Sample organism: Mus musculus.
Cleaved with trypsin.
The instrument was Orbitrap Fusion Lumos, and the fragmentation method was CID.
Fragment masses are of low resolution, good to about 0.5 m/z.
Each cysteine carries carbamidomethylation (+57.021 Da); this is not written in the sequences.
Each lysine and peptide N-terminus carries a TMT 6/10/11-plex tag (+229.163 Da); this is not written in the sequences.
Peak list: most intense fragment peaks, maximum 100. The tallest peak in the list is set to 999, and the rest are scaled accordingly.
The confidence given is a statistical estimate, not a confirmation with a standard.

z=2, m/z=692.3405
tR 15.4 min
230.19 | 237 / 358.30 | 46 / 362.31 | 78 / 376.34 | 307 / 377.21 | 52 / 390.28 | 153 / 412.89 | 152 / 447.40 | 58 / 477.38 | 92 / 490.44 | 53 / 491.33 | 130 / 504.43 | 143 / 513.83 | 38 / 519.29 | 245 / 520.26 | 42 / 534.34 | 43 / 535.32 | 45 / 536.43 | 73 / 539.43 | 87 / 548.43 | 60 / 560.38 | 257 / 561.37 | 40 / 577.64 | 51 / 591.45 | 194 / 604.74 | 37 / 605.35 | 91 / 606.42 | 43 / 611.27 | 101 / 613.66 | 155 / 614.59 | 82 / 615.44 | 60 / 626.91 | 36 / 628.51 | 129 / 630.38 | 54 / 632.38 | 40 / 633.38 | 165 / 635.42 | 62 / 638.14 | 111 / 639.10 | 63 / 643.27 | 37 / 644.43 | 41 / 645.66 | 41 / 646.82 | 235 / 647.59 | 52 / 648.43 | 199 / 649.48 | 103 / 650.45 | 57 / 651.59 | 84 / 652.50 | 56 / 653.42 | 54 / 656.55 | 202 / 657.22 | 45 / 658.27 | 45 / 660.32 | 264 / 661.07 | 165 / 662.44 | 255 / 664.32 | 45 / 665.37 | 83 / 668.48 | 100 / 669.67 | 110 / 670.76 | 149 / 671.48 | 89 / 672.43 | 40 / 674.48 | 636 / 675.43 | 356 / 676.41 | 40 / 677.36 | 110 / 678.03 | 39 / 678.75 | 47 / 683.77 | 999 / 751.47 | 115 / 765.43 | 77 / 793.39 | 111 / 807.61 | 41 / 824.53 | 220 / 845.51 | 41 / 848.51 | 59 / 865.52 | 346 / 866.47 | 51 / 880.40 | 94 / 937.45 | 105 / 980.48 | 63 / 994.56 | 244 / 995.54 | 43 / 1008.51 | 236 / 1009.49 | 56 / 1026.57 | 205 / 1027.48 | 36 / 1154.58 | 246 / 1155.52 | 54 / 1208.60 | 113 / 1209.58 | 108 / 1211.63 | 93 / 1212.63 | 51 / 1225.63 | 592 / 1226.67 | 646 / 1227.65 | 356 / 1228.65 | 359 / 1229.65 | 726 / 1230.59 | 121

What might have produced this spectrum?
1) CENCSGAK, 0.99

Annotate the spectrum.
376.34 y1; 447.40 y2; 504.43 y3; 591.45 y4; 751.47 y5; 865.52 y6; 994.56 y7; 390.28 b1; 519.29 b2; 633.38 b3; 793.39 b4; 880.40 b5; 937.45 b6; 1008.51 b7; 358.30 y1-H2O; 848.51 y6-NH3; 362.31 a1; 491.33 a2; 605.35 a3; 765.43 a4; 980.48 a7; 683.77 prec-H2O^2; 377.21 y1 M+1; 520.26 b2 M+1; 866.47 y6 M+1; 995.54 y7 M+1; 1009.49 b7 M+1

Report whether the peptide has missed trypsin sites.
None present.

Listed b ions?
b1, b2, b3, b4, b5, b6 and b7.

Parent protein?
DnaJ homolog subfamily A member 4 (Dnaja4, Q9JMC3), residues 194 to 201.